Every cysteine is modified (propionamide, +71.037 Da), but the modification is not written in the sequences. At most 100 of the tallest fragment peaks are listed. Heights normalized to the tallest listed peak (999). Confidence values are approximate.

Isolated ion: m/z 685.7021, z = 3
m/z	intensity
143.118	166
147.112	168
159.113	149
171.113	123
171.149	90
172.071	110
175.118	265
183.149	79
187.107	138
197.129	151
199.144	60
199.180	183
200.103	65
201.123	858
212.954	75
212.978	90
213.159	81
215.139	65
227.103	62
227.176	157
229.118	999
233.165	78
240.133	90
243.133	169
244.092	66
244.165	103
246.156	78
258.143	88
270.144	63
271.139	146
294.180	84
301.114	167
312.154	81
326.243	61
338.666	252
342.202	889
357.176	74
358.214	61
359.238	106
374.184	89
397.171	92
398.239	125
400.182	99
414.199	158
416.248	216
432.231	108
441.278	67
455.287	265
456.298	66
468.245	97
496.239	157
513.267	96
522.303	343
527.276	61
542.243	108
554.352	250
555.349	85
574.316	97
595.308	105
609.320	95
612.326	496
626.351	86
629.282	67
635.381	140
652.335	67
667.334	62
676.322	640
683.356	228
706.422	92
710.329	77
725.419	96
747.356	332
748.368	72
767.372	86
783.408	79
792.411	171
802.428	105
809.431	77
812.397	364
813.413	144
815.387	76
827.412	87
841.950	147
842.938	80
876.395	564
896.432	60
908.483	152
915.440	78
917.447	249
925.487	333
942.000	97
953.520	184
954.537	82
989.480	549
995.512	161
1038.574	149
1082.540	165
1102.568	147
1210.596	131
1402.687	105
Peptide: DILIVVGNEIIEAPM[Oxidation]AWR
Probability correct: 99%
PTMs: oxidation on M15
Theoretical neutral mass: 2054.0870 Da
Precursor mass error: -1.3 ppm
Explained intensity: 60%
Backbone bonds with an ion: 12 of 17
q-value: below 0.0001
Measured neutral mass: 2054.084 Da
Residues the ladder does not order: D1-I2, G7-E9, P14-M15, A16-W17
Peaks accounted for:
171.149 internal-VV-CO
172.071 internal-GN
175.118 y1
199.144 internal-VV
199.180 internal-IL-CO
201.123 a2
213.159 internal-IV
215.139 internal-EI-CO
227.176 internal-IL
229.118 b2
243.133 internal-EI
244.092 internal-NE
271.139 internal-VGN
301.114 internal-GNE
326.243 internal-LIV
338.666 y5(2+)
342.202 b3
357.176 internal-NEI
374.184 y6(2+)
400.182 internal-VGNE
414.199 internal-GNEI
432.231 y3
455.287 b4
554.352 b5
612.326 y5-CH4SO
676.322 y5
683.356 y6-CH4SO
747.356 y6
792.411 y14-NH3(2+)
812.397 y7-CH4SO
876.395 y7
925.487 y8-CH4SO
953.520 b9
989.480 y8
1038.574 y9-CH4SO
1102.568 y9
1402.687 y12

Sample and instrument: Source species: Bos taurus. Sample conditions: strain: German Holstein; material: kidney cortex and medulla; medium: total mixed ration, 15% crude protein. Protease: trypsin. Spectra from Q Exactive HF.